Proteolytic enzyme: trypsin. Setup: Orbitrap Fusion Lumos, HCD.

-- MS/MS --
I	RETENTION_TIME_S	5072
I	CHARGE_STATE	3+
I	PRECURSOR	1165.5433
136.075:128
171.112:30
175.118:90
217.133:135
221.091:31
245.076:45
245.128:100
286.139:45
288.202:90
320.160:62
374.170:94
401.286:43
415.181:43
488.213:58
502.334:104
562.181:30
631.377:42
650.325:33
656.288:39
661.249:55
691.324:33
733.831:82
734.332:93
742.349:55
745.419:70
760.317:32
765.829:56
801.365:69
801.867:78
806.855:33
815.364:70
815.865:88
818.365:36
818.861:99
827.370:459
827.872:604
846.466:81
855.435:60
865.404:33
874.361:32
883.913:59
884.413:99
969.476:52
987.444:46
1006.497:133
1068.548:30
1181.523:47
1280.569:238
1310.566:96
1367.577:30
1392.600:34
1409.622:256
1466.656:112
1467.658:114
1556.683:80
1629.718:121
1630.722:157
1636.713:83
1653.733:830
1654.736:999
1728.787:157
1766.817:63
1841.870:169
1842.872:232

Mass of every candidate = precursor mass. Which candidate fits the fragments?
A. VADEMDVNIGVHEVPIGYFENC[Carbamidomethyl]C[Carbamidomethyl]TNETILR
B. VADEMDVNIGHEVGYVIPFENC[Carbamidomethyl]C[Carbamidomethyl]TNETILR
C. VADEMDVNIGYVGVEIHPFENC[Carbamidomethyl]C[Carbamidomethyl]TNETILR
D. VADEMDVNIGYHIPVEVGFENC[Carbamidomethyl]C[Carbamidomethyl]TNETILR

B fits best.

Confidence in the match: 0.99
Assigned peaks:
- y(1) +R, 175.118
- y(2) +L, 288.202
- y(3) +I, 401.286
- y(4) +T, 502.334
- y(5) +E, 631.377
- y(6) +N, 745.419
- y(7) +T, 846.466
- y(8) +C[Carbamidomethyl], 1006.497
- y(10) +NC[Carbamidomethyl], 1280.569
- y(12) +FE, 1556.683
- y(13) +P, 1653.733
- y(13) 2+, 827.370
- y(14) +I, 1766.817
- y(14) 2+, 883.913
- b(2) +VA, 171.112
- b(3) +D, 286.139
- b(4) +E, 415.181
- b(6) +MD, 661.249
- b(7) +V, 760.317
- b(8) +N, 874.361
- b(9) +I, 987.444
- b(11) +GH, 1181.523
- b(12) +E, 1310.566
- b(13) +V, 1409.622
- b(14) +G, 1466.656
- b(14) 2+, 733.831
- b(15) +Y, 1629.718
- b(15) 2+, 815.364
- b(16) +V, 1728.787
- b(17) +I, 1841.870
- y(13)-NH3, 1636.713
- y(13)-H2O 2+, 818.365
- y(13)-NH3 2+, 818.861
- b(13)-NH3, 1392.600
- b(15)-NH3 2+, 806.855
- int(PF-CO), 217.133
- int(GY), 221.091
- int(DE), 245.076
- int(PF), 245.128
- int(VGY), 320.160
- int(PFE), 374.170
- int(PFEN), 488.213
- imm(Y), 136.075
- b(14) 2+ isotope, 734.332
- b(15) 2+ isotope, 815.865
- y(13) 2+ isotope, 827.872
- y(14) 2+ isotope, 884.413
- b(14) isotope, 1467.658
- b(15) isotope, 1630.722
- y(13) isotope, 1654.736
- b(17) isotope, 1842.872